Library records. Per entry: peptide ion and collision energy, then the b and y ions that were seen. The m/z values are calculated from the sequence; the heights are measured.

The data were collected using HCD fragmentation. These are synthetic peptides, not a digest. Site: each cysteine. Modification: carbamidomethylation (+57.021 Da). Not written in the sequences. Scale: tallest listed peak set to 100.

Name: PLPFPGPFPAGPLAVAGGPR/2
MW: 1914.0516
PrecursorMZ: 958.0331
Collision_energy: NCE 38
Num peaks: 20
175.119 11 y1
211.144 53 b2
308.197 13 b3
386.215 5 y4
455.265 6 b4
457.252 8 y5
531.806 26 y12^2
556.320 6 y6
605.341 6 y13^2
627.357 7 y7
682.378 5 y15^2
730.904 19 y16^2
837.494 17 y9
894.516 28 y10
965.553 13 y11
1062.605 100 y12
1209.674 7 y13
1306.727 17 y14
1363.748 19 y15
1460.801 52 y16

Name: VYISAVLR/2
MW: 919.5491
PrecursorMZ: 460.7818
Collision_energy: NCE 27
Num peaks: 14
175.119 3 y1
263.139 45 b2
273.174 1 y5^2
288.203 2 y2
329.716 3 y6^2
376.223 2 b3
387.271 4 y3
411.248 1 y7^2
458.309 10 y4
463.255 1 b4
534.292 1 b5
545.341 66 y5
658.425 100 y6
821.488 18 y7

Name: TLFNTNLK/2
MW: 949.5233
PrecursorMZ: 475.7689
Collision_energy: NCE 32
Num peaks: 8
147.113 15 y1
215.139 29 b2
260.197 7 y2
368.703 3 y6^2
374.240 6 y3
589.330 26 y5
736.399 100 y6
849.483 6 y7

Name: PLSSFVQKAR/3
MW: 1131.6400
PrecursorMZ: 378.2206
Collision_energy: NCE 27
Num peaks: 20
175.119 13 y1
187.629 1 y3^2
211.144 12 b2
246.156 18 y2
251.658 2 y4^2
298.176 8 b3
301.193 7 y5^2
374.251 41 y3
374.727 23 y6^2
385.208 8 b4
418.243 26 y7^2
461.759 100 y8^2
502.310 75 y4
518.301 50 y9^2
532.277 16 b5
601.378 31 y5
631.345 3 b6
748.446 15 y6
835.478 15 y7
922.510 8 y8

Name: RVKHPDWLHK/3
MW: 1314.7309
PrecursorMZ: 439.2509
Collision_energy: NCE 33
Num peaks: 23
147.113 43 y1
256.177 13 b2
261.169 10 b4^2
284.172 50 y2
309.695 7 b5^2
349.685 1 y5^2
367.209 25 b6^2
384.272 43 b3
397.256 12 y3
398.211 52 y6^2
460.248 26 b7^2
466.741 3 y7^2
516.791 32 b8^2
521.331 100 b4
583.335 26 y4
585.320 15 b9^2
618.383 1 b5
698.362 36 y5
733.410 17 b6
795.415 29 y6
919.490 8 b7
932.474 1 y7
1032.574 17 b8